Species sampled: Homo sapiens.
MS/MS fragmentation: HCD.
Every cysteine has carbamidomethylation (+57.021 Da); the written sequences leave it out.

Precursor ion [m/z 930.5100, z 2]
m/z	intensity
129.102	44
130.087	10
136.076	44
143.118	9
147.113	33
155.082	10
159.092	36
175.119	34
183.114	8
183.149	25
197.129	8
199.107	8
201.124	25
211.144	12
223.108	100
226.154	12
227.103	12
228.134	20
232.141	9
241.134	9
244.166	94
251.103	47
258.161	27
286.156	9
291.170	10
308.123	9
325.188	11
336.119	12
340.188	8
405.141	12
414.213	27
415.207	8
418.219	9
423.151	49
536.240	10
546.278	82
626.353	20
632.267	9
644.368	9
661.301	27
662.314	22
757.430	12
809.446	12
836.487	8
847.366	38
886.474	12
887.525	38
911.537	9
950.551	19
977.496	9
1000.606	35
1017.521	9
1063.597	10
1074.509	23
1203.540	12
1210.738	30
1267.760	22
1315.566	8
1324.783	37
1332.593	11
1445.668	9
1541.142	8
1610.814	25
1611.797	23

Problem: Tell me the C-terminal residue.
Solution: K (lysine).

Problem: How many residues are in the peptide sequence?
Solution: Peptide length = 18 residues.

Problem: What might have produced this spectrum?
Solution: SYGDLGGPIITTQVTIPK [99%]

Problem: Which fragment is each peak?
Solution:
m/z 129.102: y1-H2O
m/z 130.087: y1-NH3
m/z 136.076: immonium Y
m/z 147.113: y1
m/z 155.082: int(GP)
m/z 183.114: int(VT-H2O)
m/z 183.149: int(PI-CO)
m/z 201.124: int(VT)
m/z 211.144: int(PI)
m/z 223.108: a2
m/z 226.154: y2-H2O
m/z 228.134: int(QV)
m/z 244.166: y2
m/z 251.103: b2
m/z 308.123: b3
m/z 325.188: int(LGGP)
m/z 336.119: int(YGD)
m/z 405.141: b4-H2O
m/z 423.151: b4
m/z 536.240: b5
m/z 632.267: b7-H2O
m/z 887.525: y8
m/z 1000.606: y9
m/z 1210.738: y11
m/z 1267.760: y12
m/z 1324.783: y13